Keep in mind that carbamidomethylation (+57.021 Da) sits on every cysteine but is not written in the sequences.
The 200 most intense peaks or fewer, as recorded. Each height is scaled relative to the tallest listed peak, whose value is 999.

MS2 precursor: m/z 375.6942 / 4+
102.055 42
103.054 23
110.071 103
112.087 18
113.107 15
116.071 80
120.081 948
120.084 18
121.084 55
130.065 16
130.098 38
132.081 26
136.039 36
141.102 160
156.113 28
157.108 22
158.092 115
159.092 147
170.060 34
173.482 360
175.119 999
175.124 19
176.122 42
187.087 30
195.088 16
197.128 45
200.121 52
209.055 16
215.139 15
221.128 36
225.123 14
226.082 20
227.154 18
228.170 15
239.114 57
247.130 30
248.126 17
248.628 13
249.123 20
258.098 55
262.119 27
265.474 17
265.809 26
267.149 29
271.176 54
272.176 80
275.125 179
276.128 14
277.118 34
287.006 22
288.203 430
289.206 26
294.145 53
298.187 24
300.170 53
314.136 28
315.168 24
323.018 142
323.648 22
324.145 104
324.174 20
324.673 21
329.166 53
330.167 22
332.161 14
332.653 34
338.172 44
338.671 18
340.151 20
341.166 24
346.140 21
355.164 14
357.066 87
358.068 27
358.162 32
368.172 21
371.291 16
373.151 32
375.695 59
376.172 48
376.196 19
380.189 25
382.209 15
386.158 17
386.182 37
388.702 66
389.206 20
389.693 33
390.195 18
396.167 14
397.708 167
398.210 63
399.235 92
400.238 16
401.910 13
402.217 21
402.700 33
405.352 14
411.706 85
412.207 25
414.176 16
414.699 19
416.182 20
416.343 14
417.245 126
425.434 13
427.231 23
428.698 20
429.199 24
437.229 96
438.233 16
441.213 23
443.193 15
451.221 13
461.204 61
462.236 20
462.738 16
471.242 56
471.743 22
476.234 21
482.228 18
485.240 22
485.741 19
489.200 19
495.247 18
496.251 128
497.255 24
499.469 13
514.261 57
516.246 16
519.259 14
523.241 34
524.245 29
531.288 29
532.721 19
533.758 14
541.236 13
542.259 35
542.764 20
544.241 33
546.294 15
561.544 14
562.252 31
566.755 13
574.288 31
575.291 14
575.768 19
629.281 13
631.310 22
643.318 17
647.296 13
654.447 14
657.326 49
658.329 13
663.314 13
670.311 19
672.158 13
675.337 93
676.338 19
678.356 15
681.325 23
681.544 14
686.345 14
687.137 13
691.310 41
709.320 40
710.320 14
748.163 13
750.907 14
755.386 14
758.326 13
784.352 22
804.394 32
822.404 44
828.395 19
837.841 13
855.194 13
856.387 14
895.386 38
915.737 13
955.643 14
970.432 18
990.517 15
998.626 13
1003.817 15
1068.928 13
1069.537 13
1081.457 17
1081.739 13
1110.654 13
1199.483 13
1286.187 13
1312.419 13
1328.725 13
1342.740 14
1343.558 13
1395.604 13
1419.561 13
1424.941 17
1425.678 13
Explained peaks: 175.119 y1 | 288.203 y2 | 417.245 y3 | 531.288 y4 | 678.356 y5 | 300.170 b2 | 437.229 b3 | 574.288 b4 | 675.337 b5 | 338.172 b5++ | 822.404 b6 | 411.706 b6++ | 485.240 b7++ | 542.259 b8++ | 157.108 y1-H2O | 158.092 y1-NH3 | 271.176 y2-NH3 | 399.235 y3-H2O | 200.121 y3-H2O++ | 514.261 y4-NH3 | 657.326 b5-H2O | 329.166 b5-H2O++ | 804.394 b6-H2O | 402.700 b6-H2O++ | 476.234 b7-H2O++ | 272.176 a2 | 546.294 a4 | 375.695 p++++ | 221.128 int(TF-CO) | 239.114 int(HT) | 247.130 int(HH-CO) | 249.123 int(TF) | 262.119 int(FN) | 275.125 int(HH) | 324.145 int(WH) | 358.162 int(HHT-H2O) | 368.172 int(HTF-H2O) | 376.172 int(HHT) | 386.182 int(HTF) | 461.204 int(WHH) | 523.241 int(HHTF) | 562.252 int(WHHT) | 102.055 immonium E | 110.071 immonium H | 112.087 immonium R-NH3 | 120.081 immonium F | 159.092 immonium W | 121.084 immonium F isotope | 176.122 y1 isotope | 276.128 int(HH) isotope | 289.206 y2 isotope | 338.671 b5++ isotope | 400.238 y3-H2O isotope | 412.207 b6++ isotope | 438.233 b3 isotope | 485.741 b7++ isotope | 542.764 b8++ isotope | 575.291 b4 isotope | 658.329 b5-H2O isotope | 676.338 b5 isotope
Putative peptide: IWHHTFFNELR
How sure: 0.99
Chemical formula: C72H98N20O16
Theoretical neutral mass: 1498.7470 Da
Share of listed intensity explained: 57%
Bonds covered: 9 of 10
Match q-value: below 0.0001
From protein: Actin (P53498)
Location: 87-97
Observed mass: 1498.748 Da
Stretches of unproven order: I1-W2

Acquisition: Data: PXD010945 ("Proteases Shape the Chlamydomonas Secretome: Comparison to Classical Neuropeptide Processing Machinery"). organism=Chlamydomonas reinhardtii. The proteins were cleaved with trypsin. The mass spectrometer used was Orbitrap Fusion, with HCD as the fragmentation method.